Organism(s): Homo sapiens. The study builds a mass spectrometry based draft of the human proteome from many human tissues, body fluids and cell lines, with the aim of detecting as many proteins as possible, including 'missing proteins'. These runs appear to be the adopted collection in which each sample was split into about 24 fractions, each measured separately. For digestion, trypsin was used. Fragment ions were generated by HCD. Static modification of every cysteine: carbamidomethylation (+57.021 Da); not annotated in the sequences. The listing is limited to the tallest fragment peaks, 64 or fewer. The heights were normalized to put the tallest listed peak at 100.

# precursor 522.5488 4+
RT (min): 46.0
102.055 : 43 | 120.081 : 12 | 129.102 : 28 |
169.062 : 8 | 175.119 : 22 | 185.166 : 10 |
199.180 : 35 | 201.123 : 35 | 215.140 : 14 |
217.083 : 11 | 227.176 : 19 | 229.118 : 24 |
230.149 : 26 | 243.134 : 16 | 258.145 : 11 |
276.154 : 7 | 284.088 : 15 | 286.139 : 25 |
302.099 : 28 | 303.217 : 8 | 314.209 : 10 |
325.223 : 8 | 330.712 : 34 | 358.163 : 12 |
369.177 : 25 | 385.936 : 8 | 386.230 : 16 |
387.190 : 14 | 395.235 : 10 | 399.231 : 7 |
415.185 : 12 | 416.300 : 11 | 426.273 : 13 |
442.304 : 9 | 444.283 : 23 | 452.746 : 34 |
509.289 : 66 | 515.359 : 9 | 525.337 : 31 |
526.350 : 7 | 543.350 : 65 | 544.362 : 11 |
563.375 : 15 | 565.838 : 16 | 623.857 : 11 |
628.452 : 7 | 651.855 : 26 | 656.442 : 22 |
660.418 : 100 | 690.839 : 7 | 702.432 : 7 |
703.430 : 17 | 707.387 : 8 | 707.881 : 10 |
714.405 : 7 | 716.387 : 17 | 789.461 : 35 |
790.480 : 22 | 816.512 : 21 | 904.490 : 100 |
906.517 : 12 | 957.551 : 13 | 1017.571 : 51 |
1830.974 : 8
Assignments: 102.055 (imm(E)), 120.081 (imm(F)), 175.119 (y(1)), 199.180 (internal IL-CO), 201.123 (internal TV), 215.140 (internal LT), 227.176 (internal IL), 229.118 (internal DI), 230.149 (b(2)), 243.134 (internal LE), 284.088 (internal EGD-H2O), 286.139 (internal GDI), 302.099 (internal EGD), 303.217 (y(2)), 314.209 (internal LTV), 325.223 (b(3)-H2O), 330.712 (y(5)^2), 358.163 (internal LDE), 386.230 (y(6)-H2O^2), 395.235 (y(6)^2), 415.185 (internal LEGD), 416.300 (y(3)), 426.273 (b(4)-H2O), 442.304 (internal KLTV), 444.283 (b(4)), 452.746 (y(7)^2), 509.289 (y(8)^2), 515.359 (a(5)), 525.337 (b(5)-H2O), 543.350 (b(5)), 563.375 (y(4)), 565.838 (y(9)^2), 651.855 (y(11)^2), 656.442 (b(6)), 660.418 (y(5)), 716.387 (y(12)^2), 789.461 (y(6)), 904.490 (y(7)), 1017.571 (y(8))
Candidate sequences: {"TKLTVLEGDILDEPFLKR": 0.99}
Chemical formula: C95H159N23O29; Calculated mass: 2086.1674 Da; Backbone bonds with an ion: 14 of 17; Measured neutral mass: 2086.166 Da; Residues whose order the peaks leave open: T1-K2, L3-T4, G8-D9